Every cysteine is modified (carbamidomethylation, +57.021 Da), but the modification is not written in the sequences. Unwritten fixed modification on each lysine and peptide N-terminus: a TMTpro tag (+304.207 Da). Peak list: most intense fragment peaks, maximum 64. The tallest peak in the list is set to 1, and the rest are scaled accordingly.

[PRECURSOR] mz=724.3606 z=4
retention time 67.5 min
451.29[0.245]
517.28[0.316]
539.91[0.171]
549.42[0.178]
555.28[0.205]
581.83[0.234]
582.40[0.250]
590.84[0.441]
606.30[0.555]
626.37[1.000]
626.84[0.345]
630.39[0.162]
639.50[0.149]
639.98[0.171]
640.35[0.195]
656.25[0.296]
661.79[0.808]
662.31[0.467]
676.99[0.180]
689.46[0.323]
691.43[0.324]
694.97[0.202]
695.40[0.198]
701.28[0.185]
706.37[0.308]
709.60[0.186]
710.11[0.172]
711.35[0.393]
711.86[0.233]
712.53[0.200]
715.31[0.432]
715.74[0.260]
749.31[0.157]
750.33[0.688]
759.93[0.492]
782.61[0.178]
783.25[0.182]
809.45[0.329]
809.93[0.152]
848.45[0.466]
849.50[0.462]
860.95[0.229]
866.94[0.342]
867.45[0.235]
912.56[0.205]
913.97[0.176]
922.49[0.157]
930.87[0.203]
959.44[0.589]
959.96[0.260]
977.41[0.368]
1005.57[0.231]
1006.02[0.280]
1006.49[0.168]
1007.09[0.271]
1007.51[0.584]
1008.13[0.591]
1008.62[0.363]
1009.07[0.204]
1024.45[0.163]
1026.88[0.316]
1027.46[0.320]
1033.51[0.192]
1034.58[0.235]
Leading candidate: EDGLEEGQDVEKDWTGWHR
Conf.: firm
Calculated mass: 2893.4128 Da | Precursor mass error: +0.2 ppm | Explained intensity: 25% | Protein: Ferrous iron transport periplasmic protein EfeO, contains peptidase-M75 domain and (Frequently) cupredoxin-like domain (KY5_2273, A0A291Q6D4) | Residues: 210-228 | Species: Streptomyces formicae | Residues the ladder does not order: E1-D2, L4-E5, E11-D13, G16-R19
Fragment matches: 549.42 b2 | 555.28 y4 | 606.30 b3 | 639.50 b9^2 | 656.25 y5 | 701.28 b4-18 | 759.93 y9^2 | 809.45 y10^2 | 848.45 b5 | 866.94 y11^2 | 930.87 y12^2 | 959.44 y13^2 | 977.41 b6 | 1027.46 b13^2 | 1034.58 b7

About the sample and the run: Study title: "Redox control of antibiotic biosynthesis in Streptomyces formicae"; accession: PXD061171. The biological source of the sample is Streptomyces formicae. Experimental condition: material: whole-cell biomass; medium: SFM agar; time: 5 days growth. Cleavage enzyme: trypsin. Fragmentation: CID; instrument: Orbitrap Eclipse. Fragment m/z values are accurate only to about 0.5.